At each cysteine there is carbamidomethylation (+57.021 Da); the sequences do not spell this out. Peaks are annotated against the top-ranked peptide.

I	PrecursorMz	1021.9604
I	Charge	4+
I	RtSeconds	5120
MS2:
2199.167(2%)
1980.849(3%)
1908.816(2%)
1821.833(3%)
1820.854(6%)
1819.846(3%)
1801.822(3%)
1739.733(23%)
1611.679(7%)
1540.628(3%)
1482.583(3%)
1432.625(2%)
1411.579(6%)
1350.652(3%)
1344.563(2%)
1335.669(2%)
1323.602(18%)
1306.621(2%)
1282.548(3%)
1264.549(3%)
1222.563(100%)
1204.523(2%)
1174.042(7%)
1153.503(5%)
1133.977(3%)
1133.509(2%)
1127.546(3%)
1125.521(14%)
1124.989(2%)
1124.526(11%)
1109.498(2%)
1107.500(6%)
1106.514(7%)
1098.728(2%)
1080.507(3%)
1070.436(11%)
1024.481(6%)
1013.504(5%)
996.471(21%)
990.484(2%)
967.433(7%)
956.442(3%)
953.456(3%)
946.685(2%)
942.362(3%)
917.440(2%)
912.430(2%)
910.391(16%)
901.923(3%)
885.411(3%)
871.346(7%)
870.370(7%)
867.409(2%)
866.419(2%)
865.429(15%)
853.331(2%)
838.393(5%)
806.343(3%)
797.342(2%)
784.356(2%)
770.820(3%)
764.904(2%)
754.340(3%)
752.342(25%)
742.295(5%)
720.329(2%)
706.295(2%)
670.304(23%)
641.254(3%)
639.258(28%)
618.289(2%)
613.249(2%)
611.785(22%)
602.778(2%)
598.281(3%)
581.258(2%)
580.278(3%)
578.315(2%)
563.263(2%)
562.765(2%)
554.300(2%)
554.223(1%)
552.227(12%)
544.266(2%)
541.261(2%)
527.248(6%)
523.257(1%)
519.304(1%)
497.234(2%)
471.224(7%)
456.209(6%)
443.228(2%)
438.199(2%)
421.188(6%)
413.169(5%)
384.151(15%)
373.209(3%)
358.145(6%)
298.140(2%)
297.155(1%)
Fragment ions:
297.16,int AQP
298.14,int AEP
358.15,int PEM
384.15,int PNGD
413.17,int EPDA
421.19,y3+
456.21,int PAATD
471.22,int PEMI
497.23,int PNGDL
523.26,b5-H2O+
527.25,int PAATDA
541.26,b5+
552.23,y4+
563.26,y9++
581.26,int PDAEPA
598.28,int PNGDLT
602.78,y10-H2O++
611.79,y10++
613.25,int PAEGEE
639.26,y5+
670.30,b6+
706.30,b13++
752.34,y6+
770.82,b14++
797.34,b15-H2O++
806.34,b15++
838.39,b8+
865.43,y7+
870.37,b16++
901.92,y16-NH3++
910.39,b17-NH3++
967.43,b9+
996.47,y8+
1080.51,y20-H2O++
1107.50,y9-H2O+
1124.99,b22-NH3++
1125.52,y9+
1153.50,b11+
1222.56,y10+
1264.55,b12-H2O+
1282.55,b12+
1323.60,y11+
1411.58,b13+
1540.63,b14+
1611.68,b15+
1739.73,b16+
1801.82,y16-H2O+
1819.85,y16+
1820.85,y16+ M+1
Interpretation: KEPDAEPAEGEEEEAQPAATDAPNGDLTPEMILSMMDR [99%]
Mods: none | Monoisotopic mass: 4083.7871 Da | Precursor error: +6.2 ppm | Cleavages seen: 20 of 37 | From protein: Transcriptional repressor CTCF (CTCF, P49711) | Taxon: Homo sapiens | Order taken from the database: K1-A5, P7-A8, G10-E11, P17-A22, P23-L27, M36-R38

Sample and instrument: The sample comes from Homo sapiens. Sample conditions: strain: U2OS; treatment: hydroxyurea; time: 24 h; extract: His10-SUMO-2 conjugate purification (denaturing). Peptides were generated by digestion with trypsin. The experiment used HCD for fragmentation.